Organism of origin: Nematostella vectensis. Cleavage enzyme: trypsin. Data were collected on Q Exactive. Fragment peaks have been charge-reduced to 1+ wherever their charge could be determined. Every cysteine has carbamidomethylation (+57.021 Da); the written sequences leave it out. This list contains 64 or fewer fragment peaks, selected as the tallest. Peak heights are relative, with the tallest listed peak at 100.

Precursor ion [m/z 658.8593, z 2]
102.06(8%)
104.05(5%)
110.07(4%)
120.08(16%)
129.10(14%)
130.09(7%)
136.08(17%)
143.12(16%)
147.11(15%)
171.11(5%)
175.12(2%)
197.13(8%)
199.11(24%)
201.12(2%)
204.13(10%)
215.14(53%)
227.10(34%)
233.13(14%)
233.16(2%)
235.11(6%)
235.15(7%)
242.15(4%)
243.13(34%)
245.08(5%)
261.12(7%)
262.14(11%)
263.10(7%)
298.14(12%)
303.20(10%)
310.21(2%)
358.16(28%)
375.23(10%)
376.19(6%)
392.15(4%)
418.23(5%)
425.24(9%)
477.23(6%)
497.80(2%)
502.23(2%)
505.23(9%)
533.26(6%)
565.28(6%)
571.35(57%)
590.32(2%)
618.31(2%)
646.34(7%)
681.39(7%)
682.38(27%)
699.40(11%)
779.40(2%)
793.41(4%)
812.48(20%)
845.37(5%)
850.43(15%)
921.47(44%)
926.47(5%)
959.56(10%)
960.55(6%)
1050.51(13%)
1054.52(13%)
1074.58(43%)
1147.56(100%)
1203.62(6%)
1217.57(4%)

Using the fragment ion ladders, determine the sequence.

Precursor m/z = 658.8593, charge = 2+, neutral mass = 1315.704 Da.

y series, reading in from the C-terminus, initial value water plus a proton (19.018):
y1 147.11: +128.09 = K
y2 262.14: +115.03 = D
y3 375.23: +113.09 = L/I
y5 571.35: +196.12 = a mass that would fit P + V
y6 699.40: +128.05 = Q
y7 812.48: +113.08 = L/I
y8 959.56: +147.08 = F
y9 1074.58: +115.02 = D
y10 1203.62: +129.04 = E
Remaining mass between the last y ion and MH+: 113.09 = L/I

For the b series, read from the N-terminus and start from a proton (1.007):
b2 243.13: +242.12 = a mass that would fit E + L/I, or K + N
b3 358.16: +115.03 = D
b4 505.23: +147.07 = F
b5 618.31: +113.08 = L/I

From these steps alone: LEDFLQ[196.12]LDK. Any L could be I.

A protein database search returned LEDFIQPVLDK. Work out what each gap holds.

PV accounts for the 196.12 gap (calc. 196.121).
Total: 1315.702 Da calculated, 1315.704 Da from the precursor.

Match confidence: confident
Peak assignments:
102.06	imm(E)
120.08	imm(F)
129.10	y1-18
130.09	y1-17
147.11	y1
197.13	PV internal
215.14	a2
235.11	DF-28 internal
242.15	IQ internal
243.13	b2
245.08	ED internal
262.14	y2
263.10	DF internal
310.21	PVL internal
358.16	b3
375.23	y3
376.19	DFI internal
392.15	EDF internal
425.24	PVLD internal
477.23	a4
505.23	b4
571.35	y5
590.32	a5
618.31	b5
681.39	y6-18
682.38	y6-17
699.40	y6
812.48	y7
959.56	y8
1074.58	y9
1203.62	y10